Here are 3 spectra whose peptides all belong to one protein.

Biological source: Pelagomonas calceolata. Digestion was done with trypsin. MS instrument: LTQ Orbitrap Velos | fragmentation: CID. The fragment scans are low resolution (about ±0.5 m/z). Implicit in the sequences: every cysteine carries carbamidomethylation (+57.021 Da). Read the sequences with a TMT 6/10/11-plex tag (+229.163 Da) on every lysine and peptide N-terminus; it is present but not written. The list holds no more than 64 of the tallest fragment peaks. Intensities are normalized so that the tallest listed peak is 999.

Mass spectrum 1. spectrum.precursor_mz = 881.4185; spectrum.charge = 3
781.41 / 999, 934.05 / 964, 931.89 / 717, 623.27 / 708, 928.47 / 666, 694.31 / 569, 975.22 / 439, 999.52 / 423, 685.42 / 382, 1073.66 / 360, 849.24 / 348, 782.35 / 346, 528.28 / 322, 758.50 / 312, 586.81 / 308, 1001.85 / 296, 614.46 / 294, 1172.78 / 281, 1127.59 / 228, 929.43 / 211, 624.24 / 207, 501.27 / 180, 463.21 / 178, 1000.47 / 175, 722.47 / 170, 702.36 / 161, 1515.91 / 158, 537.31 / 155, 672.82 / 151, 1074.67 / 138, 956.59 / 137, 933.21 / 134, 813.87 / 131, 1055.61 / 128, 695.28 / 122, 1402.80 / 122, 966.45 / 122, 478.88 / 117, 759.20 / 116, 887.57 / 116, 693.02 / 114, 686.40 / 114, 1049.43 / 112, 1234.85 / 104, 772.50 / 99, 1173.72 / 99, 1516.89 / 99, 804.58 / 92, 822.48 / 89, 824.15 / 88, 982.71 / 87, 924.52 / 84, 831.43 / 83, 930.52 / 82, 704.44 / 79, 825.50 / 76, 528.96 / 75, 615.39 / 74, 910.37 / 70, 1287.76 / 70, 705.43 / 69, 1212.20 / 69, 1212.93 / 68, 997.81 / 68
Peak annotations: y3 +QCR at 463.21 | y4 +C at 623.27 | y5 +A at 694.31 | y6 +S at 781.41 | y7 +F at 928.47 | y8 +A at 999.52 | y9 +Q at 1127.59 | b3 +EAA at 501.27 | b4 +L at 614.46 | b5 +A at 685.42 | b6 +S at 772.50 | b7 +D at 887.57 | b9 +SV at 1073.66 | b10 +V at 1172.78 | b11 +D at 1287.76 | b12 +D at 1402.80 | b13 +L at 1515.91 | b13^2 at 758.50 | b14^2 +Q at 822.48 | b16^2 +AF at 931.89 | b17^2 +S at 975.22 | b21^2 at 1234.85 | y7-H2O at 910.37 | b8-H2O at 956.59 | b9-H2O at 1055.61 | b12-H2O^2 at 693.02 | b15-H2O^2 at 849.24 | b4 isotope at 615.39 | y4 isotope at 624.24 | b5 isotope at 686.40 | y5 isotope at 695.28 | y6 isotope at 782.35 | y7 isotope at 929.43 | y8 isotope at 1000.47 | b9 isotope at 1074.67 | b10 isotope at 1173.72 | b13 isotope at 1516.89
Candidate sequences:
1) EAALASDSVVDDLQAFSACQCR [99%]

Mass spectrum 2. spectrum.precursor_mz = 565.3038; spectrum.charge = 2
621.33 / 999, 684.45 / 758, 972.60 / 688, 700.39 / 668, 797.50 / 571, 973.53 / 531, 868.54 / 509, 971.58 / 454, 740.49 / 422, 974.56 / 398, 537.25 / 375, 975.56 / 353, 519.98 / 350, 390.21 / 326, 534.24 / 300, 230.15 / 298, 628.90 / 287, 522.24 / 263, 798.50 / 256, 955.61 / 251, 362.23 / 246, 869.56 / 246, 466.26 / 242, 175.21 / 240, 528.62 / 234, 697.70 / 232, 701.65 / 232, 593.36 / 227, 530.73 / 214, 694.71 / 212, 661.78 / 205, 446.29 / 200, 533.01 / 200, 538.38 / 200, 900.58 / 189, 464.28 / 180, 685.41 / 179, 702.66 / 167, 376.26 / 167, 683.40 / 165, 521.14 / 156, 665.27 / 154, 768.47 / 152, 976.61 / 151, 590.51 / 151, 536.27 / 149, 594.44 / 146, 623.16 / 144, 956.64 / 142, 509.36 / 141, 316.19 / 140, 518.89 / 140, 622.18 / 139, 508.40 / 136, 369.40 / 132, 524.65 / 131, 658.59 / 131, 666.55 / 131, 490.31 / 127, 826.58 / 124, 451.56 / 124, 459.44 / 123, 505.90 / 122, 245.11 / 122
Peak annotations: y1 +R at 175.21 | y4 +LAS at 446.29 | y5 +F at 593.36 | y6 +F at 740.49 | b1 +C at 390.21 | b2 +F at 537.25 | b3 +F at 684.45 | b4 +L at 797.50 | b5 +A at 868.54 | b6 +S at 955.61 | y3-NH3 at 316.19 | a1 at 362.23 | a2 at 509.36 | b3 isotope at 685.41 | b4 isotope at 798.50 | b5 isotope at 869.56 | b6 isotope at 956.64
Candidate sequences:
1) CFFLASR [99%]

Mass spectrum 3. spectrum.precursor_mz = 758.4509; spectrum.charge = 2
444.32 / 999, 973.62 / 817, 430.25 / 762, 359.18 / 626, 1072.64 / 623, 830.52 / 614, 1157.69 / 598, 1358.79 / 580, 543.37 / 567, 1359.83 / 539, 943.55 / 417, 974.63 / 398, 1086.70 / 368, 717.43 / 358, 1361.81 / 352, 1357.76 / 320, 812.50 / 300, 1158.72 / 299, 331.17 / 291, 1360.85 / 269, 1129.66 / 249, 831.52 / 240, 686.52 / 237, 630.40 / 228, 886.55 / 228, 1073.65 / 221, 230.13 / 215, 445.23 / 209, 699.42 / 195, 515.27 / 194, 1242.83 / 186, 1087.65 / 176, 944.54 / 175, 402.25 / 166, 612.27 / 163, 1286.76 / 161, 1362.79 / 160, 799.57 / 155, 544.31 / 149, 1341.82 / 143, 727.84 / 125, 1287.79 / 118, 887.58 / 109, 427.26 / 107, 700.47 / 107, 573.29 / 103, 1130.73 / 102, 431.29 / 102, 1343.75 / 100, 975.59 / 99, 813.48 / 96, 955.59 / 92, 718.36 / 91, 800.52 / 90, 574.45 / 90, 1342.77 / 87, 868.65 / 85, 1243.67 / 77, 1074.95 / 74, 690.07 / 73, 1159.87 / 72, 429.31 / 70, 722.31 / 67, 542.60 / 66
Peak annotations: y4 at 444.32 | y5 +E at 573.29 | y6 +I at 686.52 | y7 +L at 799.57 | y8 +S at 886.55 | y9 +S at 973.62 | y10 +I at 1086.70 | y11 +A at 1157.69 | b1 +E at 359.18 | b2 +A at 430.25 | b3 +I at 543.37 | b4 +S at 630.40 | b5 +S at 717.43 | b6 +L at 830.52 | b7 +I at 943.55 | b8 +E at 1072.64 | b9 +G at 1129.66 | b10 +L at 1242.83 | b11 +V at 1341.82 | y4-NH3 at 427.26 | y9-H2O at 955.59 | b5-H2O at 699.42 | b6-H2O at 812.50 | a1 at 331.17 | a2 at 402.25 | a3 at 515.27 | b2 isotope at 431.29 | y4 isotope at 445.23 | b3 isotope at 544.31 | b5-H2O isotope at 700.47 | b5 isotope at 718.36 | y7 isotope at 800.52 | b6-H2O isotope at 813.48 | b6 isotope at 831.52 | y8 isotope at 887.58 | b7 isotope at 944.54 | y9 isotope at 974.63 | b8 isotope at 1073.65 | y10 isotope at 1087.65 | b9 isotope at 1130.73 | y11 isotope at 1158.72 | b10 isotope at 1243.67 | b11 isotope at 1342.77
Candidate sequences:
1) EAISSLIEGLVR [99%]

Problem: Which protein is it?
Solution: RING-type E3 ubiquitin transferase (PECAL_1P09230, A0A8J2WT95).

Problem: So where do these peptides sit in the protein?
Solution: EAISSLIEGLVR (394-405), CFFLASR (533-539), EAALASDSVVDDLQAFSACQCR (585-606).

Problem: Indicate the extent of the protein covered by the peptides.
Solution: Coverage: 41 of 1075 residues, 4%.